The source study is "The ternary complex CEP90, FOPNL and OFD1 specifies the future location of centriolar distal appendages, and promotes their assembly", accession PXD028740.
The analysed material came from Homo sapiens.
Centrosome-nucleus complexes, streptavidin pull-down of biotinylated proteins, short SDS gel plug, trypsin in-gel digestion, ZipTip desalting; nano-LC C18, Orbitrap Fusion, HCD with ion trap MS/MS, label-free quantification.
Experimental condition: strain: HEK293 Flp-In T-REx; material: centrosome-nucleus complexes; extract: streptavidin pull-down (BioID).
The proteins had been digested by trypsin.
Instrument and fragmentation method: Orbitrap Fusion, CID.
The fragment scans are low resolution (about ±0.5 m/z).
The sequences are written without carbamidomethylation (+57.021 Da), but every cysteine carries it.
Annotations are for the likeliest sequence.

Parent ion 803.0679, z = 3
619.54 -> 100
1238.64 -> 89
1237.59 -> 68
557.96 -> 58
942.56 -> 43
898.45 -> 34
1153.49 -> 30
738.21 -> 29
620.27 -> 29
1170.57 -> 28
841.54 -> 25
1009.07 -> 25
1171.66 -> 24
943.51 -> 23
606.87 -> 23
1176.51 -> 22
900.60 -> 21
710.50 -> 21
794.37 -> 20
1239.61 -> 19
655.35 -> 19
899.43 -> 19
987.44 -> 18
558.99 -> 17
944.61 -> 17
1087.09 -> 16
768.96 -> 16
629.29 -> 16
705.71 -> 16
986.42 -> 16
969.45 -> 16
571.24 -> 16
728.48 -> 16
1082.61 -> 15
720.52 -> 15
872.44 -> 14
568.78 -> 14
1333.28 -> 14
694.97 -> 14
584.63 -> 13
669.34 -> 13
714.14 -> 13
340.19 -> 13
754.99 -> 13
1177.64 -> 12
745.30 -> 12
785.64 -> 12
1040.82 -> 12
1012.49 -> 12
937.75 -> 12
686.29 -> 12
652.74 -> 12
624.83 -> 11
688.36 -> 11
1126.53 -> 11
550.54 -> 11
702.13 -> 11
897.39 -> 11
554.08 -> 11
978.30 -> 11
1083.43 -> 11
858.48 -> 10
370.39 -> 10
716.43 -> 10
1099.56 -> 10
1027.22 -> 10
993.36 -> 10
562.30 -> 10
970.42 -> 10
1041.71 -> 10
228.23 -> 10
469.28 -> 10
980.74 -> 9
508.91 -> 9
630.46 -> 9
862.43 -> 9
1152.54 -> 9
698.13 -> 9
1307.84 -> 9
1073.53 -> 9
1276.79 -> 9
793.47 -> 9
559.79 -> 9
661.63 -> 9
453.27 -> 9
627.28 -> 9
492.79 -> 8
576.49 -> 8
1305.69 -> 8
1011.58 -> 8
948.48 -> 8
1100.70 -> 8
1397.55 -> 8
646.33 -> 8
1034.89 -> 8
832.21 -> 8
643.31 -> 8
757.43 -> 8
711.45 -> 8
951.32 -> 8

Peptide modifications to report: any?
The answer is no.

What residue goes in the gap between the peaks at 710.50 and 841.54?
Between the peaks lies a gap of 131.04, matching methionine (M), for which the residue mass is 131.04.

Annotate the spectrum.
m/z 340.19: y3 +ALH
m/z 453.27: y4 +I
m/z 710.50: y6 +QE
m/z 841.54: y7 +M
m/z 898.45: y8 +G
m/z 1011.58: y9 +I
m/z 1237.59: y11 +PE
m/z 619.54: y11++
m/z 832.21: y15++
m/z 629.29: b7
m/z 872.44: b9 +DQ
m/z 986.42: b10 +N
m/z 1099.56: b11 +L
m/z 550.54: b11++
m/z 1170.57: b12 +A
m/z 1034.89: b20++
m/z 1126.53: b22++ +AL
m/z 1152.54: b12-H2O
m/z 899.43: y8 isotope
m/z 1100.70: b11 isotope
m/z 1171.66: b12 isotope

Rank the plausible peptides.
  GINLSSGDQNLAPEIGMQEIALH | 0.99

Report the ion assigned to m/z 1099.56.
The peak at m/z 1099.56 is the ion b11, which here means the first 11 residues (GINLSSGDQNL), charge 1+.